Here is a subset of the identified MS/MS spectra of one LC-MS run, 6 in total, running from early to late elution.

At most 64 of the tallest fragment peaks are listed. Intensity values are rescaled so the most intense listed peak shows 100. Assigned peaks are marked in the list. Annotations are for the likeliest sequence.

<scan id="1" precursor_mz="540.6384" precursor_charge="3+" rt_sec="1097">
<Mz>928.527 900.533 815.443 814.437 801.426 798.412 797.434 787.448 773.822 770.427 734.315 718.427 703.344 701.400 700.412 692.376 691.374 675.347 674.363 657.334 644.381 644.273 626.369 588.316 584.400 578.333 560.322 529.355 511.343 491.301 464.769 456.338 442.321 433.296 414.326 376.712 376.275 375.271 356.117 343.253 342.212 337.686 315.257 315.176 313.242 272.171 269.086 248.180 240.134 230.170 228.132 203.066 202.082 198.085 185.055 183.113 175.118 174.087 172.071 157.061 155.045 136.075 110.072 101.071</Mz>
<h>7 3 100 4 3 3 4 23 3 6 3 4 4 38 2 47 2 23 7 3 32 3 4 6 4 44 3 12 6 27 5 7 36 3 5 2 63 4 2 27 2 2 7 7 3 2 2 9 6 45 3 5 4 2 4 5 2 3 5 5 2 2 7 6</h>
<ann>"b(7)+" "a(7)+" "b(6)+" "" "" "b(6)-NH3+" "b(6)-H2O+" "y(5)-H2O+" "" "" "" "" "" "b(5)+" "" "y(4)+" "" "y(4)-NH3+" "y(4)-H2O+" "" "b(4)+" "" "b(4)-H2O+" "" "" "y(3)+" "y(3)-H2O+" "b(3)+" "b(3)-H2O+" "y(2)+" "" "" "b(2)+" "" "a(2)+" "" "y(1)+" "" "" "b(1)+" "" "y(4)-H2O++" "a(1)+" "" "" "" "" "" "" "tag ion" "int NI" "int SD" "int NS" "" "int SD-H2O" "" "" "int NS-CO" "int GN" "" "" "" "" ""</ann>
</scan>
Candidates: {"[TMT6plex]-LVSDGNINSDK[TMT6plex]": "99%"}

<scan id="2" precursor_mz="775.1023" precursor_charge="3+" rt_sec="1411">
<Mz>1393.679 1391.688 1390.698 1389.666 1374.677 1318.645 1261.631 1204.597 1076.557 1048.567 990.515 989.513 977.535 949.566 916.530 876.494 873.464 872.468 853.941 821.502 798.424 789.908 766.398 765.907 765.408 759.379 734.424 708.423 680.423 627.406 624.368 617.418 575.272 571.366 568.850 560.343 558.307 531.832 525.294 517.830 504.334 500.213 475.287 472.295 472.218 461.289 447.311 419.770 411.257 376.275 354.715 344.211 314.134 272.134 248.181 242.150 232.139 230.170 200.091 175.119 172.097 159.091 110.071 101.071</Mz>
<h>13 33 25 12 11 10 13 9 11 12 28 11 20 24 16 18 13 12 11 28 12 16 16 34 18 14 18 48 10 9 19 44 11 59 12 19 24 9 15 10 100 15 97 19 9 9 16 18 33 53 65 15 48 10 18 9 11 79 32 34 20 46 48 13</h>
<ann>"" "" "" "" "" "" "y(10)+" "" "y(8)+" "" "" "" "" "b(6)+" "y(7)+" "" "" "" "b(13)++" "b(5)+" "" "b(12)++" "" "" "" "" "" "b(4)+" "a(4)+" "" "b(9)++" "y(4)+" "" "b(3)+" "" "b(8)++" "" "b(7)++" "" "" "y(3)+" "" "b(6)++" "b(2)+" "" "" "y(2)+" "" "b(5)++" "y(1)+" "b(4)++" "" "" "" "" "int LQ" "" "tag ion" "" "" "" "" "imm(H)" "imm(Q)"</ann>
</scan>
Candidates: {"[TMT6plex]-EIVHLQIGQC[Carbamidomethyl]GNQIGAK[TMT6plex]": "99%"}
Probably co-isolated: [TMT6plex]-NVDSNLISWNR, 2+, precursor 773.91. Ions: y(1)+ 175.119, b(3)+ 558.307, b(5)+ 759.379, b(6)+ 872.468, y(8)+ 989.513

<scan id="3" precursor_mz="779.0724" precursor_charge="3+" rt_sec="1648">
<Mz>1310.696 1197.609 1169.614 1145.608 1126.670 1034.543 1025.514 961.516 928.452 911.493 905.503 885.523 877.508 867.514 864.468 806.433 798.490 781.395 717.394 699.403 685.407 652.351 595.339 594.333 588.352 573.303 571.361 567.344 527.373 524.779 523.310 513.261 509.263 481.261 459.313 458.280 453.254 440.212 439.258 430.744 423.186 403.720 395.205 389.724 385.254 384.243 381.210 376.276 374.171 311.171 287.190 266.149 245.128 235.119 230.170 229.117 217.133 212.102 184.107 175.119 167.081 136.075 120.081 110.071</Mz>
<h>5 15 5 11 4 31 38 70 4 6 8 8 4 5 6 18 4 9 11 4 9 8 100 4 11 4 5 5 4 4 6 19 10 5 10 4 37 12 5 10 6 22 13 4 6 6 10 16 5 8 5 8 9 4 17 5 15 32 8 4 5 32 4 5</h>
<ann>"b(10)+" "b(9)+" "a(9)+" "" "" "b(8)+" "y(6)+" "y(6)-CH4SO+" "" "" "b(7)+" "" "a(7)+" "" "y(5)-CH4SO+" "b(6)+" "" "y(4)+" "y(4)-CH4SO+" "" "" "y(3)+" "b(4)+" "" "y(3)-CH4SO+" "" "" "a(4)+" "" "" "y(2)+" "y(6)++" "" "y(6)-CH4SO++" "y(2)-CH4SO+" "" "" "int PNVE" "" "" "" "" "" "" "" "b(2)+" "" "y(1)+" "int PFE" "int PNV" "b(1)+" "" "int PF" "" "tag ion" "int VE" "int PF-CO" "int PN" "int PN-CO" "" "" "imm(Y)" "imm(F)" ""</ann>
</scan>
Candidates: {"[TMT6plex]-GPPNPNVEYIPFEEM[Oxidation]K[TMT6plex]": "99%"}
Probably co-isolated: [TMT6plex]-DLLNLSLQPHM[Oxidation]EQSVPLR, 3+, precursor 779.09. Ions: y(1)+ 175.119, y(3)+ 385.254, b(2)+ 458.280, b(3)+ 571.361, b(4)+ 685.407, b(5)+ 798.490, b(6)+ 885.523, b(8)+ 1126.670

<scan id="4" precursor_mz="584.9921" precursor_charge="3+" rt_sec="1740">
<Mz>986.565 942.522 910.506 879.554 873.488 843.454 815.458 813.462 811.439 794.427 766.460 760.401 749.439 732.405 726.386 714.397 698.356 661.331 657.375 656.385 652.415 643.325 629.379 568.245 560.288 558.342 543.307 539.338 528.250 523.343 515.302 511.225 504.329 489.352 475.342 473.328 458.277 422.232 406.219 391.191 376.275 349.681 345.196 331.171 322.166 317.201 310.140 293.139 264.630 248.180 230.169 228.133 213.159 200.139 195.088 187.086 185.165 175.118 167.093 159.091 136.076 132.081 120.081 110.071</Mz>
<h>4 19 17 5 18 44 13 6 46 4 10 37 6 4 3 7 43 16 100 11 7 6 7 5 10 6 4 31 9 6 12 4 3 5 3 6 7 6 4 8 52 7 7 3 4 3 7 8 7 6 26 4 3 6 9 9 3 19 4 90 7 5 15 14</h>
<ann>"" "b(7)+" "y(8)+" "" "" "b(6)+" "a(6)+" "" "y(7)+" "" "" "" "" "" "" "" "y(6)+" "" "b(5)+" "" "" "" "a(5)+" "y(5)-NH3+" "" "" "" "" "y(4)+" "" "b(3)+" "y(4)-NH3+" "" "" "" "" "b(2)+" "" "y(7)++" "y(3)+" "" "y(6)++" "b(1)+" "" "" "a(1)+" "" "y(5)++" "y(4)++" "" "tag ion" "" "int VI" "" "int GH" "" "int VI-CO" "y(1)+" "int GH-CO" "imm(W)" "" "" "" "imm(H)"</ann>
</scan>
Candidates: {"[TMT6plex]-DIGAAWVILGHSER": "99%"}
Probably co-isolated: [TMT6plex]-SQDTVLLNLYK[TMT6plex], 3+, precursor 584.68. Ions: y(1)+ 376.275, y(2)+ 539.338, b(3)+ 560.288, b(4)+ 661.331, b(5)+ 760.401, y(4)+ 766.460, b(6)+ 873.488, b(7)+ 986.565

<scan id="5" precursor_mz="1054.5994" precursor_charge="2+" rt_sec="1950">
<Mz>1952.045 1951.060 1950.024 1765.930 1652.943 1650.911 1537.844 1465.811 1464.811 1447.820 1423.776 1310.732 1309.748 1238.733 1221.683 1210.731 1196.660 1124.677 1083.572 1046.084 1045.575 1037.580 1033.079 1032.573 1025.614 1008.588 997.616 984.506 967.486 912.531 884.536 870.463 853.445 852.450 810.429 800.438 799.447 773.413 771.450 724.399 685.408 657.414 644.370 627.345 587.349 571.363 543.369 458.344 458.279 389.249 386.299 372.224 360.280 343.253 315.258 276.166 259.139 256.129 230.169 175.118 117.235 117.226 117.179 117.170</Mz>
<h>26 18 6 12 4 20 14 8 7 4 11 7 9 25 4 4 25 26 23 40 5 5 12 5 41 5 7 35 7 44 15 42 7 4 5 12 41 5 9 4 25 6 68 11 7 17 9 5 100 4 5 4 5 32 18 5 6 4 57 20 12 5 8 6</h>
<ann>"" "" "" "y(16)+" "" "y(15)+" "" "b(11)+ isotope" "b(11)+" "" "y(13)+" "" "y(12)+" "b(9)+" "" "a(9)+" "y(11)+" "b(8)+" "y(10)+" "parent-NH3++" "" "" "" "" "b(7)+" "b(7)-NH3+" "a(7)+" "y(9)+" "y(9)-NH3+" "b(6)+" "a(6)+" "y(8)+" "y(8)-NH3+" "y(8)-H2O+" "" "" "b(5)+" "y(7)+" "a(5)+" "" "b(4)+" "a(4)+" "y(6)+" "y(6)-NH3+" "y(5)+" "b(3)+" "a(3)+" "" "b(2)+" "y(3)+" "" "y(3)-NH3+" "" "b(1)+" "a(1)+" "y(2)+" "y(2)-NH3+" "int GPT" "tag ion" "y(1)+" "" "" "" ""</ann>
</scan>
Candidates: {"[TMT6plex]-LDLNNLLVNPEGPTITR": "99%"}

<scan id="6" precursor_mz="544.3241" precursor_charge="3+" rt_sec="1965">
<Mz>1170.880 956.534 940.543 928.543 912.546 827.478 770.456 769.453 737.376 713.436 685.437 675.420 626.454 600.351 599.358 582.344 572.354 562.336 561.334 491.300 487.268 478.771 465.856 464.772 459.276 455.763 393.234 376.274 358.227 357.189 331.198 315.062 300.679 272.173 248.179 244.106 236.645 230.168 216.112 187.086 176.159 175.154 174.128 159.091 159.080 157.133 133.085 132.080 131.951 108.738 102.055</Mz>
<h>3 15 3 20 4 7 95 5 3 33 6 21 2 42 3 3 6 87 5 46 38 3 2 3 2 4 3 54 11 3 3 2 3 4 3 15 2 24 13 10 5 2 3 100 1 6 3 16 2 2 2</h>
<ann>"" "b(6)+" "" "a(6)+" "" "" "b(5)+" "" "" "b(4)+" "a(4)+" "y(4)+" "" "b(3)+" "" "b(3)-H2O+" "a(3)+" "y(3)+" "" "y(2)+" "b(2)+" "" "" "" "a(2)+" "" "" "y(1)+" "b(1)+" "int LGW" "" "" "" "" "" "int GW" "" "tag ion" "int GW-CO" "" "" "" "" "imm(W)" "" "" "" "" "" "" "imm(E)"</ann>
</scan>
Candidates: {"[TMT6plex]-QELLGWLADK[TMT6plex]": "99%"}

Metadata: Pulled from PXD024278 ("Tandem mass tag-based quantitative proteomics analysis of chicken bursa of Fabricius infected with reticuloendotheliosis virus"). The sample is from Gallus gallus. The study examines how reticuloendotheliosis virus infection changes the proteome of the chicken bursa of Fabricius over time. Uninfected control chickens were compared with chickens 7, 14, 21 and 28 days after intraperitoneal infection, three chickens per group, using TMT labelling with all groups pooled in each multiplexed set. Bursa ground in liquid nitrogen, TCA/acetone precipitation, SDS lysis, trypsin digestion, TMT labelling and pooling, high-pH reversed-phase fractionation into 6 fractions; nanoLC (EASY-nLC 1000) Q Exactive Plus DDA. The sample: strain: specific-pathogen-free chicken; material: bursa of Fabricius; fraction: 8. The digestion used trypsin. The peptide ions were fragmented by HCD; the mass spectrometer was Q Exactive Plus.